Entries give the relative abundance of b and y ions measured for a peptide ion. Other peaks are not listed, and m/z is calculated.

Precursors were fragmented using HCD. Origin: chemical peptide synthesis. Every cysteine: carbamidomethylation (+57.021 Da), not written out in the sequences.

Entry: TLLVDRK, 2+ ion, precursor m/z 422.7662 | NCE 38
147.11 62 y1
215.14 39 b2
303.21 34 y2
418.24 17 y3
517.31 67 y4
630.39 100 y5

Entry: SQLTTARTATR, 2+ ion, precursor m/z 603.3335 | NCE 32
175.12 59 y1
216.10 100 b2
329.18 17 b3
347.20 5 y3
430.23 8 b4
430.24 8 b8^2
448.25 13 y4
495.79 8 y9^2
877.48 4 y8
1031.55 28 b10

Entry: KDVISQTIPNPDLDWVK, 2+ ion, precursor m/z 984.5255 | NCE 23
147.11 4 y1
244.13 3 b2
343.20 7 b3
432.26 13 y3
456.28 16 b4
543.31 7 b5
547.29 5 y4
660.37 13 y5
671.37 12 b6
768.90 2 b14^2
772.42 15 b7
861.94 6 b15^2
872.45 12 y7
885.50 87 b8
911.47 8 b16^2
920.48 5 y16^2
986.49 3 y8
1083.55 100 y9
1096.60 8 b10
1196.63 12 y10
1297.68 12 y11
1308.68 6 b12
1425.74 3 y12
1512.77 12 y13
1536.79 6 b14

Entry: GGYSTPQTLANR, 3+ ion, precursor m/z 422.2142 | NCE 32
115.05 14 b2
175.12 37 y1
237.15 4 y4^2
289.16 13 y2
360.20 100 y3
473.28 44 y4
574.33 46 y5
702.39 12 y6
799.44 4 y7

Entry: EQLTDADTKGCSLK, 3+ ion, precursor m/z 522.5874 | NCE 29
147.11 12 y1
258.11 9 b2
260.20 1 y2
346.69 2 y6^2
347.23 2 y3
371.19 1 b3
397.22 26 y7^2
454.73 6 y8^2
490.25 31 y9^2
507.26 3 y4
547.76 47 y10^2
564.28 22 y5
598.28 100 y11^2
654.83 56 y12^2
692.38 7 y6
793.42 10 y7
908.45 8 y8
979.49 7 y9
1094.51 7 y10
1195.56 1 y11

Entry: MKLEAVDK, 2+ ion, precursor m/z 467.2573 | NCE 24
147.11 6 y1
260.14 24 b2
262.14 8 y2
361.21 2 y3
373.23 7 b3
401.74 23 y7^2
432.25 8 y4
502.27 3 b4
561.29 17 y5
573.31 2 b5
672.37 4 b6
674.37 100 y6
787.40 8 b7
802.47 20 y7

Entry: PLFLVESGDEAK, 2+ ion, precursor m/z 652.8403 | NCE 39
147.11 23 y1
211.14 100 b2
218.15 20 y2
347.19 10 y3
358.21 51 b3
462.22 8 y4
471.30 9 b4
519.24 12 y5
606.27 27 y6
735.32 17 y7
834.38 23 y8
947.47 12 y9
1094.54 15 y10
1207.62 3 y11

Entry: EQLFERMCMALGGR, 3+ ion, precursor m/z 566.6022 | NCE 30
175.12 6 y1
232.14 1 y2
258.11 12 b2
289.16 15 y3
371.19 1 b3
382.68 1 y7^2
402.25 20 y4
473.28 18 y5
526.25 23 y9^2
590.77 54 y10^2
604.32 12 y6
664.31 100 y11^2
720.85 92 y12^2
764.35 6 y7
784.88 1 y13^2
895.39 4 y8